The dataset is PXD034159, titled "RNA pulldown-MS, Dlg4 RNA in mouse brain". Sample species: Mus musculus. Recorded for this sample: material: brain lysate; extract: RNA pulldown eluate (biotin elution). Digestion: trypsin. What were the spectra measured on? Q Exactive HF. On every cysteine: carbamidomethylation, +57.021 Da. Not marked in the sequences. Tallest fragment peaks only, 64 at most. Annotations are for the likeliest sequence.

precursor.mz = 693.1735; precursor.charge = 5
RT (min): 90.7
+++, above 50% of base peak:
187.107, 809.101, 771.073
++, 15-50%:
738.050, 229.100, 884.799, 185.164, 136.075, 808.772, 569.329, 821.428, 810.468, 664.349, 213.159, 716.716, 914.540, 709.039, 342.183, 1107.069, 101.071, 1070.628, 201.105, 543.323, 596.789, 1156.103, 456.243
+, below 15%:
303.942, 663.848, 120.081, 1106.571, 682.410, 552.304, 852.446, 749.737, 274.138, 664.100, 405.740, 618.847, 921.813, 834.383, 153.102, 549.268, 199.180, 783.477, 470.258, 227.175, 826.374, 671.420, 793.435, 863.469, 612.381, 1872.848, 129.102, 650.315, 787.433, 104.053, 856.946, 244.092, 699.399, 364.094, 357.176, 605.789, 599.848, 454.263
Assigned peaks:
543.323: y5
671.420: y6 +K
914.540: y9 +SGV
1070.628: y11 +GV
599.848: y12²⁺ +Q
709.039: y20³⁺
1106.571: y21²⁺ +S
738.050: y21³⁺
1156.103: y22²⁺ +V
771.073: y22³⁺
808.772: y23³⁺ +I
852.446: y24³⁺ +M
884.799: y25³⁺ +P
213.159: b2 +VL
456.243: b4 +EN
569.329: b5 +I
682.410: b6 +L
810.468: b7 +Q
552.304: b5-NH3
185.164: a2
187.107: int VS
199.180: int IL-CO
201.105: int PM-CO
227.175: int IL
229.100: int PM
244.092: int EN
342.183: int PMI
357.176: int LEN
470.258: int LENI
101.071: immonium Q
104.053: immonium M
809.101: y23³⁺+i
1107.069: y21²⁺+i
Putative IDs:
  VLENILQPMIVSGM[+15.9949]LEHETIQGVSGVKPTGLR: 90%
Mods: oxidation on M14
Precursor mass error: -3.2 ppm
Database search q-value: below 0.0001
From protein: Unconventional myosin-Va (Myo5a, Q99104)
Protein positions: 1614-1645
Protein's organism: Mus musculus
Order taken from the database: V1-L2, E3-N4, G13-I20, G22-V23, S24-V26, P28-R32